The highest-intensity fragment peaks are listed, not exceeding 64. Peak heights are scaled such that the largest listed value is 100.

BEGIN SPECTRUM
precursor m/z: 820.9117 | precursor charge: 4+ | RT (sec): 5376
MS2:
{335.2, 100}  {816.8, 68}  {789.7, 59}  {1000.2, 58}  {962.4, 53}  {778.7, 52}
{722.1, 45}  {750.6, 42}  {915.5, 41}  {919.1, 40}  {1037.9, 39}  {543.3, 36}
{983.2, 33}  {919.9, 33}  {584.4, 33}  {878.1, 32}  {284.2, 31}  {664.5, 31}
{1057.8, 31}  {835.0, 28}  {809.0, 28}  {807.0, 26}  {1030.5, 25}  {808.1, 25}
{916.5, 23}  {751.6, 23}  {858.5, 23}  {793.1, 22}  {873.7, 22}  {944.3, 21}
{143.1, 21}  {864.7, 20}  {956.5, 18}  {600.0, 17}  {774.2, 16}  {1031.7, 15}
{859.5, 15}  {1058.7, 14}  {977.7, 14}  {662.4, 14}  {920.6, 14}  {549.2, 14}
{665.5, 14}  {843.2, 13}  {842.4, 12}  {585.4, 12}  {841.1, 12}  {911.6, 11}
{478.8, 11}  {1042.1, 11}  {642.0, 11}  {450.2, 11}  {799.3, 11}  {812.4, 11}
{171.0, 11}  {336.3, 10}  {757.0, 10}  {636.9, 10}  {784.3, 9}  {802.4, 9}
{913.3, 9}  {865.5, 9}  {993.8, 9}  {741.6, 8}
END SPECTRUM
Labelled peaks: 335.2 -> y2 +C[Carbamidomethyl]R | 450.2 -> y3 +D | 549.2 -> y4 +V | 662.4 -> y5 +I | 858.5 -> y7 +PV | 915.5 -> y8 +G | 1030.5 -> y9 +D | 584.4 -> y10++ +H | 642.0 -> y11++ +D | 799.3 -> y14++ +AML | 835.0 -> y15++ +A | 919.9 -> y17++ +GI | 977.7 -> y18++ +D | 1042.1 -> y19++ +E | 919.1 -> y24+++ | 962.4 -> y25+++ +E | 1037.9 -> y27+++ +LI | 171.0 -> b2 +GI | 284.2 -> b3 +L | 956.5 -> b8 | 478.8 -> b8++ | 543.3 -> b9++ +E | 600.0 -> b10++ +L | 664.5 -> b11++ +E | 722.1 -> b12++ +D | 750.6 -> b13++ +G | 807.0 -> b14++ +I | 842.4 -> b15++ +A | 878.1 -> b16++ +A | 1000.2 -> b18++ +ML | 1057.8 -> b19++ +D | 789.7 -> b21+++ +HD | 841.1 -> b23+++ +GP | 983.2 -> b27+++ | 143.1 -> a2 | 816.8 -> precursor-H2O++++ | 859.5 -> y7 iso1 | 916.5 -> y8 iso1 | 1031.7 -> y9 iso1
Top candidate: GILIEHRHELEDGIAAMLDHDGPVIVDC[Carbamidomethyl]R
Assignment confidence: firm
Runners-up: none
Mass error: +1.5 ppm; Share of listed intensity explained: 74%; Bond coverage: 23 of 28; From protein: Acetolactate synthase (N4G62_11350, A0ABU5LS97); Location: 514-542

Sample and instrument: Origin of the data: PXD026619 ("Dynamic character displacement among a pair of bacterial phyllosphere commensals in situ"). The study covers Rhizobium sp. Leaf68 and Sphingomonas sp. Leaf257. Protein cleavage by trypsin. Instrument: Orbitrap Fusion; fragmentation: HCD. Fragment tolerance: 0.5 m/z.